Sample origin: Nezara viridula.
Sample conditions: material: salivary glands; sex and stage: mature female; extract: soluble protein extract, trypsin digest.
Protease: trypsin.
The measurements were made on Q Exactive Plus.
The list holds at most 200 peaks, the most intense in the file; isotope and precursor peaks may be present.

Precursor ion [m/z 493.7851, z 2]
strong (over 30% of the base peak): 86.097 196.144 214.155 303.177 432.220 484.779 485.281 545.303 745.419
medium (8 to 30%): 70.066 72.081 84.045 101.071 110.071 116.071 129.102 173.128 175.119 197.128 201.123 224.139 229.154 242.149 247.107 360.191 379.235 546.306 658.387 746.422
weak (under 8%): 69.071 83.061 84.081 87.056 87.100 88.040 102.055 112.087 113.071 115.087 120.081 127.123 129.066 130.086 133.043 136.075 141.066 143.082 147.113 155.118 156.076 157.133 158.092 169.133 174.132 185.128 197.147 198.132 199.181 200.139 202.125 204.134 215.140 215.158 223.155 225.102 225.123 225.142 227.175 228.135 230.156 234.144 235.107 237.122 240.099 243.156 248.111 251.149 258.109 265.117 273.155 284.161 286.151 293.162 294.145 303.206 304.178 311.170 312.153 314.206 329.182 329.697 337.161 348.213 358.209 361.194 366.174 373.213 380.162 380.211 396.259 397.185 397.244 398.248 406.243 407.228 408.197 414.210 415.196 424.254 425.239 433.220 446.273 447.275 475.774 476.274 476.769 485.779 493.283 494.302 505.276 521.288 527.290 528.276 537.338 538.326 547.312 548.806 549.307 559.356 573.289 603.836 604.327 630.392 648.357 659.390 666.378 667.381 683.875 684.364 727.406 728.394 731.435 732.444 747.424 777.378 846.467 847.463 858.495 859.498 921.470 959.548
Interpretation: QLSILEQR
Probability: 0.99
Mods: none; Formula: C42H75N13O14; Calculated monoisotopic mass: 985.5556 Da; Precursor error: +0.0 ppm; Matched intensity: 68%; Cleavages seen: 7 of 7; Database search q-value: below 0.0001; Species: Nezara viridula
Explained peaks: {"175.119": "y1", "303.177": "y2", "432.220": "y3", "545.303": "y4", "273.155": "y4++", "658.387": "y5", "329.697": "y5++", "745.419": "y6", "373.213": "y6++", "858.495": "y7", "242.149": "b2", "329.182": "b3", "158.092": "y1-NH3", "286.151": "y2-NH3", "414.210": "y3-H2O", "415.196": "y3-NH3", "527.290": "y4-H2O", "528.276": "y4-NH3", "727.406": "y6-H2O", "728.394": "y6-NH3", "224.139": "b2-H2O", "225.123": "b2-NH3", "311.170": "b3-H2O", "312.153": "b3-NH3", "424.254": "b4-H2O", "425.239": "b4-NH3", "537.338": "b5-H2O", "538.326": "b5-NH3", "666.378": "b6-H2O", "101.071": "a1", "214.155": "a2", "484.779": "p-H2O++", "173.128": "LS-CO internal", "199.181": "IL-CO internal", "201.123": "LS internal", "227.175": "IL internal", "240.099": "EQ-H2O internal", "258.109": "EQ internal", "314.206": "LSI internal", "84.045": "imm E-H2O", "86.097": "imm L/I", "102.055": "imm E", "112.087": "imm R-NH3", "87.100": "imm L/I M+1", "174.132": "LS-CO internal M+1", "202.125": "LS internal M+1", "215.158": "a2 M+1", "225.142": "b2-H2O M+1", "243.156": "b2 M+1", "304.178": "y2 M+1", "433.220": "y3 M+1", "485.281": "p-H2O++ M+1", "485.779": "p-H2O++ M+2", "546.306": "y4 M+1", "547.312": "y4 M+2", "659.390": "y5 M+1", "667.381": "b6-H2O M+1", "746.422": "y6 M+1", "747.424": "y6 M+2", "859.498": "y7 M+1"}